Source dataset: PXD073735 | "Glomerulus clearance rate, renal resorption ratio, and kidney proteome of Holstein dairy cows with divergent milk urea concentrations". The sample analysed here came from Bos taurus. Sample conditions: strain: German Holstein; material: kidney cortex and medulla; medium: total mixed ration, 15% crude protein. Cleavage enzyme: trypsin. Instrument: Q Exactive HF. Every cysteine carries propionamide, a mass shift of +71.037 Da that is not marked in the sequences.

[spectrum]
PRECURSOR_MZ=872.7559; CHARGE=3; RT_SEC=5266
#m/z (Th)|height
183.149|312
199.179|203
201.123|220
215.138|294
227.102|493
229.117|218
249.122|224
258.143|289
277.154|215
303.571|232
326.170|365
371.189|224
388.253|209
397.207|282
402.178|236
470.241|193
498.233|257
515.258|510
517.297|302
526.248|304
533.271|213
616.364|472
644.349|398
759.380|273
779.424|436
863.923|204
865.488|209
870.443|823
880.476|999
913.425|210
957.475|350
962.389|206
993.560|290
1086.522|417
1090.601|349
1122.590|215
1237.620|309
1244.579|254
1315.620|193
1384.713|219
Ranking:
- GNFTLPEVAECFDEITYVELQK - firm, 99%
PTMs: only the fixed ones
Chemical formula: C118H178N26O39S
Calculated mass: 2615.2465 Da
Error: -0.2 ppm
Bonds covered: 11 of 21
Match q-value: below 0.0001
Protein's organism: Bos taurus
Precursor neutral mass: 2615.246 Da
Residues the ladder does not order: G1-L5, P6-E7, V8-C11, L20-K22
Peak annotations: 258.143 [y(2)-NH3]; 326.170 [int. PEV]; 371.189 [int. ELQ]; 388.253 [y(3)]; 397.207 [int. PEVA]; 402.178 [b(4)-H2O]; 515.258 [b(5)-H2O]; 517.297 [y(4)]; 526.248 [int. PEVAE]; 533.271 [b(5)]; 616.364 [y(5)]; 759.380 [b(7)]; 779.424 [y(6)]; 880.476 [y(7)]; 993.560 [y(8)]; 1122.590 [y(9)]; 1237.620 [y(10)]; 1384.713 [y(11)]